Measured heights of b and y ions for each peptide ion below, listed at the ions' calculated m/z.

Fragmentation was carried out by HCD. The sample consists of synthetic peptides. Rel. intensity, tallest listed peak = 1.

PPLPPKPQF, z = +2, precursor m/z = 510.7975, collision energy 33
[
166.09  0.150 y1
195.11  0.110 b2
294.14  0.020 y2
308.20  0.150 b3
357.20  0.380 y6^2+
364.23  0.030 b7^2+
391.20  0.220 y3
405.25  0.060 b4
413.74  0.010 y7^2+
428.26  0.030 b8^2+
462.27  0.050 y8^2+
502.30  0.050 b5
616.35  0.120 y5
630.40  0.120 b6
713.40  1.000 y6
826.48  0.090 y7
923.53  0.100 y8
]

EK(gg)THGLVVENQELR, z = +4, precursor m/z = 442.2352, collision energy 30
[
175.12  0.490 y1
273.16  0.020 y4^2+
288.20  0.850 y2
330.18  0.020 y5^2+
334.16  0.030 b5^2+
372.19  0.110 b2
390.70  0.270 b6^2+
417.25  1.000 y3
440.24  0.530 b7^2+
489.77  0.200 b8^2+
545.30  0.280 y4
546.30  0.040 y13^3+
554.29  0.080 b9^2+
610.29  0.030 b4
659.35  0.130 y5
667.32  0.040 b5
780.40  0.210 b6
788.39  0.040 y6
879.47  0.320 b7
978.54  0.070 b8
1107.58  0.040 b9
]

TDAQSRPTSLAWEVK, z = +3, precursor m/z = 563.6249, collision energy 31
[
147.11  0.120 y1
217.08  0.420 b2
246.18  0.210 y2
288.12  0.050 b3
375.22  0.040 y3
515.78  0.020 y9^2+
529.27  0.010 b10^2+
561.30  0.080 y4
593.83  0.040 y10^2+
632.34  0.080 y5
637.35  0.400 y11^2+
659.31  0.030 b6
701.38  0.360 y12^2+
736.90  1.000 y13^2+
745.42  0.030 y6
794.41  0.400 y14^2+
832.46  0.030 y7
933.50  0.010 y8
944.44  0.010 b9
1030.56  0.050 y9
1128.56  0.030 b11
]

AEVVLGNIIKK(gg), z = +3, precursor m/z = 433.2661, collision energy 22
[
201.09  1.000 b2
261.16  0.090 y1
300.16  0.360 b3
308.21  0.020 y4^2+
365.23  0.070 y5^2+
389.25  0.160 y2
393.75  0.150 y6^2+
399.22  0.130 b4
450.29  0.560 y7^2+
499.82  0.400 y8^2+
502.33  0.440 y3
512.31  0.060 b5
549.36  0.450 y9^2+
569.33  0.010 b6
613.88  0.020 y10^2+
615.42  0.130 y4
683.37  0.040 b7
729.46  0.130 y5
786.48  0.530 y6
899.57  0.370 y7
998.64  0.010 y8
]

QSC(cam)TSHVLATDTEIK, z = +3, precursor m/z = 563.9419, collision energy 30
[
147.11  0.338 y1
216.10  0.074 b2
260.20  0.382 y2
351.14  0.147 b6^2+
400.67  0.044 b7^2+
490.29  0.368 y4
605.31  0.235 y5
607.32  0.191 y11^2+
657.85  0.250 y12^2+
701.27  0.044 b6
706.36  0.632 y6
737.86  0.338 y13^2+
777.40  1.000 y7
781.38  0.279 y14^2+
890.48  0.912 y8
989.55  0.265 y9
]

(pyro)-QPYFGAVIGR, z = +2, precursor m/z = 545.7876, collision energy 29
[
175.12  0.090 y1
209.09  0.140 b2
232.14  0.230 y2
345.22  0.290 y3
360.21  0.030 y7^2+
372.16  0.130 b3
444.29  0.310 y4
515.33  0.140 y5
519.22  0.100 b4
572.35  1.000 y6
576.25  0.290 b5
647.28  0.150 b6
719.42  0.280 y7
746.35  0.040 b7
882.48  0.150 y8
]

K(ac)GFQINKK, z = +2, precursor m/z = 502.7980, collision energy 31
[
147.11  0.360 y1
228.13  0.600 b2
275.21  0.250 y2
375.20  0.520 b3
389.25  0.440 y3
417.75  0.050 y7^2+
502.33  0.360 y4
616.35  0.190 b5
630.39  0.270 y5
730.39  0.080 b6
777.46  0.550 y6
834.48  1.000 y7
858.48  0.050 b7
]

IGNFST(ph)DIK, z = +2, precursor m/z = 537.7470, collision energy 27
[
147.11  0.120 y1
171.11  0.250 b2
260.20  0.240 y2
285.16  0.220 b3
375.22  0.070 y3
432.22  0.080 b4
452.69  0.080 y7^2+
481.20  0.030 y8^2+
556.24  0.030 y4
643.27  0.210 y5
790.34  0.220 y6
815.30  0.070 b7
904.38  0.320 y7
961.40  1.000 y8
]